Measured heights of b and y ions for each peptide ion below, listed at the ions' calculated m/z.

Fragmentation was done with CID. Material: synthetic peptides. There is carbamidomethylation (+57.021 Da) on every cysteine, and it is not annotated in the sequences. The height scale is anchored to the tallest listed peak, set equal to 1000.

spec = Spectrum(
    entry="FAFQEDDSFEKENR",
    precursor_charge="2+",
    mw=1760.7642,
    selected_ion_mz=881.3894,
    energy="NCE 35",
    mz=[772.34, 909.44, 1024.47, 1139.50, 1268.54, 546.30, 853.34, 807.86, 675.34, 822.41, 1473.62, 418.20, 698.80, 289.16, 738.31, 1396.60, 1216.48, 623.28, 1587.66, 494.24, 366.18, 1087.44, 1543.67, 1344.57, 512.74, 940.37, 570.25, 672.79, 455.22, 794.33, 1614.70],
    y=[1000, 860, 570, 557, 466, 379, 249, 240, 237, 162, 161, 151, 144, 142, 135, 114, 75, 69, 64, 53, 45, 38, 33, 30, 24, 18, 10, 10, 7, 5, 3],
    label=["y12²⁺", "y7", "y8", "y9", "y10", "y4", "b7", "y13²⁺", "y5", "y6", "b12", "y3", "y11²⁺", "y2", "b6", "y11", "b10", "b5", "b13", "b4", "b3", "b9", "y12", "b11", "y8²⁺", "b8", "y9²⁺", "b11²⁺", "y7²⁺", "b13²⁺", "y13"]
)

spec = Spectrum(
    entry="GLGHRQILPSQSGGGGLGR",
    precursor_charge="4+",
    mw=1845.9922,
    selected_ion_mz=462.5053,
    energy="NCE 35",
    mz=[540.63, 594.34, 516.29, 444.58, 637.85, 666.36, 394.70, 425.57, 482.59, 330.67, 521.29, 573.31, 530.31, 402.25, 660.34, 232.14, 539.29, 287.16, 258.65, 694.87, 396.56, 501.60, 345.22, 751.89, 230.14, 228.13, 381.72, 543.29, 486.75, 486.79, 459.27, 559.64, 201.63, 558.30, 353.87, 175.12, 292.51, 365.19, 217.12, 325.18, 875.43, 875.52, 649.35, 173.12, 597.33, 171.11, 261.15, 183.10, 741.91, 762.44, 810.44, 254.82, 788.40],
    y=[1000, 341, 243, 229, 223, 223, 203, 203, 194, 171, 152, 146, 144, 139, 131, 114, 104, 103, 88, 88, 85, 84, 75, 70, 63, 59, 47, 28, 27, 27, 23, 22, 21, 19, 19, 18, 18, 16, 15, 15, 13, 13, 12, 12, 11, 10, 9, 9, 8, 3, 3, 2, 1],
    label=["y16³⁺", "b11²⁺", "y6", "b13³⁺", "b12²⁺", "b13²⁺", "y9²⁺", "b12³⁺", "b15³⁺", "y8²⁺", "b5", "y7", "b10²⁺", "y4", "y8", "y2", "b17³⁺", "y7²⁺", "y6²⁺", "b14²⁺", "b11³⁺", "b16³⁺", "y3", "b16²⁺", "y5²⁺", "b3", "b7²⁺", "y12²⁺", "y11²⁺", "b9²⁺", "y5", "y17³⁺", "y4²⁺", "b18³⁺", "b10³⁺", "y1", "b8³⁺", "b4", "b6³⁺", "b6²⁺", "y10", "b8", "b6", "y3²⁺", "y18³⁺", "b2", "b5²⁺", "b4²⁺", "y15²⁺", "b7", "y16²⁺", "b7³⁺", "y9"]
)

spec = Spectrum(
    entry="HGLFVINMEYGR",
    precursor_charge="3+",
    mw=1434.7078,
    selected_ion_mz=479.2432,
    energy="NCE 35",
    mz=[554.31, 395.20, 524.25, 385.17, 667.39, 334.20, 456.74, 521.26, 781.44, 655.29, 769.33, 391.22, 328.15, 441.71, 232.14, 455.24, 602.79, 228.12, 175.12, 912.48, 277.66, 631.31, 308.17, 1041.52, 564.78, 491.24, 195.09, 882.41, 621.32, 198.11, 154.59],
    y=[1000, 809, 731, 693, 603, 500, 485, 474, 454, 432, 426, 378, 302, 290, 148, 134, 121, 117, 58, 52, 49, 26, 22, 16, 15, 15, 11, 7, 7, 5, 3],
    label=["b5", "y3", "y4", "y6²⁺", "b6", "b6²⁺", "b8²⁺", "b9²⁺", "b7", "y5", "y6", "b7²⁺", "y5²⁺", "y7²⁺", "y2", "b4", "b10²⁺", "b4²⁺", "y1", "b8", "b5²⁺", "b11²⁺", "b3", "b9", "y9²⁺", "y8²⁺", "b2", "y7", "y10²⁺", "y3²⁺", "b3²⁺"]
)